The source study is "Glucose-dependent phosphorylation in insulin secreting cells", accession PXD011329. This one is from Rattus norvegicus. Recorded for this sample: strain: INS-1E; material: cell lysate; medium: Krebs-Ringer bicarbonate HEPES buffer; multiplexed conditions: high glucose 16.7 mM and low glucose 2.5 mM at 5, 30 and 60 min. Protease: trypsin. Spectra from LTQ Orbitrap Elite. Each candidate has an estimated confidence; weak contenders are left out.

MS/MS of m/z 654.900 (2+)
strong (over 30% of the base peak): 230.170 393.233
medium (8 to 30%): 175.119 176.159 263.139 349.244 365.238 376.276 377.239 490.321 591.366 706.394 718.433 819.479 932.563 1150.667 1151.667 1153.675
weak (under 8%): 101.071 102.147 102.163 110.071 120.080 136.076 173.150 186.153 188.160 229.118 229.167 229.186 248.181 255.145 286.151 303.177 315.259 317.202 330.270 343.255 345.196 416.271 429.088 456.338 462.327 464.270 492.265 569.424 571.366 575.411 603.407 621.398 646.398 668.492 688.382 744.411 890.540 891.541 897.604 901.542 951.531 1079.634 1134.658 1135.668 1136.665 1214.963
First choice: [+229.1629]-FIIDNTK[+229.1629], very low; or [+229.1629]-FLLDTNK[+229.1629], very low
The fragments do not clearly separate these candidates.
Precursor neutral mass: 1307.785 Da
What each peak is (top candidate): 120.080 immonium F; 230.170 whole tag; 349.244 a(1)+; 376.276 y(1)+; 377.239 b(1)+; 462.327 a(2)+; 490.321 b(2)+; 575.411 a(3)+; 591.366 y(3)+; 603.407 b(3)+; 688.382 y(4)-H2O+; 706.394 y(4)+; 718.433 b(4)+; 819.479 y(5)+; 932.563 y(6)+